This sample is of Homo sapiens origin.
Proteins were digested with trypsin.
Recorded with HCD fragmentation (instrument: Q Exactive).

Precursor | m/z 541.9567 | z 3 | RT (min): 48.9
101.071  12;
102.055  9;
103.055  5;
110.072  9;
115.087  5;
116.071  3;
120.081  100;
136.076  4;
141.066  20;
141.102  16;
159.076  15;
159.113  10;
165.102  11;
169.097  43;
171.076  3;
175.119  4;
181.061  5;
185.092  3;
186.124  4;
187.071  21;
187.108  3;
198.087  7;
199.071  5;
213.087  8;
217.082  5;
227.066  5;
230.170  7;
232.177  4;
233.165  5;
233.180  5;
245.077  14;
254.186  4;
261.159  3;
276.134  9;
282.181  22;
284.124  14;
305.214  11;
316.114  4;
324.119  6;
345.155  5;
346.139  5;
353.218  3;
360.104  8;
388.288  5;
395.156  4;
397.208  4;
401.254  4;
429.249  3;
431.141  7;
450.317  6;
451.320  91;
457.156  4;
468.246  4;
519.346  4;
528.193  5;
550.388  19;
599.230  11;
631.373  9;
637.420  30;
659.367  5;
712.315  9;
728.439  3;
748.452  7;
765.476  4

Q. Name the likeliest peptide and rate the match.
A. ADEDPALFQSVK[+304.2071]
Posterior probability: 99%

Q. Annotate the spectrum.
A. 120.081 -> imm. F; 451.320 -> y1; 169.097 -> int(PA); 637.420 -> y3; 282.181 -> int(PAL); 187.071 -> b2; 550.388 -> y2; 141.102 -> int(PA-CO); 159.076 -> a2; 245.077 -> int(DE); 284.124 -> int(DPA); 101.071 -> imm. Q; 305.214 -> whole tag; 599.230 -> b6; 159.113 -> int(SV-CO); 712.315 -> b7; 102.055 -> imm. E; 276.134 -> int(FQ); 360.104 -> int(DED); 213.087 -> int(DP); 431.141 -> b4; 748.452 -> y4-NH3; 217.082 -> int(DE-CO); 227.066 -> int(DE-H2O); 233.165 -> int(LF-CO); 528.193 -> b5; 316.114 -> b3; 765.476 -> y4; 397.208 -> int(DPAL); 457.156 -> int(DEDP); 185.092 -> int(DP-CO); 261.159 -> int(LF); 429.249 -> int(PALF); 187.108 -> int(SV)

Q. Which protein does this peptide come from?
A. Phosphatidylinositol transfer protein beta isoform (PITPNB, P48739), residues 156 to 167.

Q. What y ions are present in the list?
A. y1, y2, y3 and y4.